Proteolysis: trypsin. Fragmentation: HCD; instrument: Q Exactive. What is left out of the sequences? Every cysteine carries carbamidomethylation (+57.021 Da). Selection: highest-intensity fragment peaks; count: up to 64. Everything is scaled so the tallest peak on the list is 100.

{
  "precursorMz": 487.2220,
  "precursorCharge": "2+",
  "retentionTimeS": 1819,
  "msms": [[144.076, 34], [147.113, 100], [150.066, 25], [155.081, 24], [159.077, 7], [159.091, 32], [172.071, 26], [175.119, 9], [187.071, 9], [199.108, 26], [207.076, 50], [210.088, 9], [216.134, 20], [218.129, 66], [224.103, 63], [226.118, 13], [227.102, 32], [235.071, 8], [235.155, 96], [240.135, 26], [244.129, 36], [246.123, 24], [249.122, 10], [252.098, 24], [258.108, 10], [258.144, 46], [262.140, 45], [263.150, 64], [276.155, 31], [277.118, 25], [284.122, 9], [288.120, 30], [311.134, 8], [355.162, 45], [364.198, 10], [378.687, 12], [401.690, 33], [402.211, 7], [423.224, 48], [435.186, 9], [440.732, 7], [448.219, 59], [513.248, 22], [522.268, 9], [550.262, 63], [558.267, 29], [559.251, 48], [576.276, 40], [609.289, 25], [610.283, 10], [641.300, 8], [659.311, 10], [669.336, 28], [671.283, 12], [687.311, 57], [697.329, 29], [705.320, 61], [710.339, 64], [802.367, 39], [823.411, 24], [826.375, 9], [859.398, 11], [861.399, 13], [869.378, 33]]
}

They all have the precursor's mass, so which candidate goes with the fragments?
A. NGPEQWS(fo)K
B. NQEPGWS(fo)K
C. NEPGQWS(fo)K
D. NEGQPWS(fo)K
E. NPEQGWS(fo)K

Answer: A
Looking at matched b and y ions, we get 9 for A, 4 for B, 5 for C, 4 for D and 4 for E.

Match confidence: 90%
Assigned peaks: 144.076 [a2], 147.113 [y1], 159.091 [imm W], 172.071 [b2], 244.129 [y2-H2O], 252.098 [b3-NH3], 262.140 [y2], 284.122 [GPE internal], 355.162 [PEQ internal], 401.690 [y6^2], 448.219 [y3], 558.267 [y4-H2O], 559.251 [y4-NH3], 576.276 [y4], 687.311 [y5-H2O], 705.320 [y5], 802.367 [y6], 859.398 [y7]